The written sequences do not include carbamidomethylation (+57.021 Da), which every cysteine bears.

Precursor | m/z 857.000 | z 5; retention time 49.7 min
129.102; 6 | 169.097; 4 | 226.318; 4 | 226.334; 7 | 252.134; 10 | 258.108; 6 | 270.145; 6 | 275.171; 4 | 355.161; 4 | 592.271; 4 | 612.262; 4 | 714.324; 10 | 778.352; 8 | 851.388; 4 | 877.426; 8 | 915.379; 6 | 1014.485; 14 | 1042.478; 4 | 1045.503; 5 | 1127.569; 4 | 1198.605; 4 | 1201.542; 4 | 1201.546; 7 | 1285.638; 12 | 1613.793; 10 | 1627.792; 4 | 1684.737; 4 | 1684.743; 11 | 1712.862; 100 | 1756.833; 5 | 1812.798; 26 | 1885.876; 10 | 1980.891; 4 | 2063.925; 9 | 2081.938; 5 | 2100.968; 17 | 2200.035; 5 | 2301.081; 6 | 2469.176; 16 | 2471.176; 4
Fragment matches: y_2 +QK = 275.171; y_8 = 877.426; y_9 +H = 1014.485; y_10 +I = 1127.569; y_11 +A = 1198.605; y_12 +S = 1285.638; y_15 +DQV = 1627.792; y_16 +E = 1756.833; y_17 +E = 1885.876; y_19 +SQ = 2100.968; y_20 +V = 2200.035; y_21 +T = 2301.081; y_23 +PA = 2469.176; b_2 +EQ = 258.108; b_8 = 915.379; b_11 +KSA = 1201.546; b_13^2 +PE = 714.324; b_14^2 +Q = 778.352; b_15 +E = 1684.743; b_16 +Q = 1812.798; b_18 +PA = 1980.891; b_19 +T = 2081.938; y_1-H2O = 129.102; y_19-NH3^2 = 1042.478; b_11-H2O^2 = 592.271; b_19-H2O = 2063.925; int(AP) = 169.097; int(PAT-H2O) = 252.134; int(PAT) = 270.145; int(PEQ) = 355.161; int(PEQEQ) = 612.262
Proposed sequence: EQRGEEADKSAPEQEQPATVSQEEDQVSAIHSSEGLEQK, almost certain
Formula: C174H278N52O74
Theoretical neutral mass: 4279.9589 Da
Bond coverage: 19 of 38
Measured neutral mass: 4279.964 Da
Order taken from the database: E1-Q2, R3-D8, K9-A11, P12-E13, P17-A18, S21-Q22, D25-V27, S32-E37, Q38-K39

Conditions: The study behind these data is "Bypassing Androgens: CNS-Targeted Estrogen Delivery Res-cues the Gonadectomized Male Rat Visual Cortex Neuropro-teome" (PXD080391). Sample origin: Rattus norvegicus. Recorded for this sample: strain: Brown Norway; material: visual cortex. The proteins had been digested by trypsin. Data acquired on Orbitrap Exploris 480.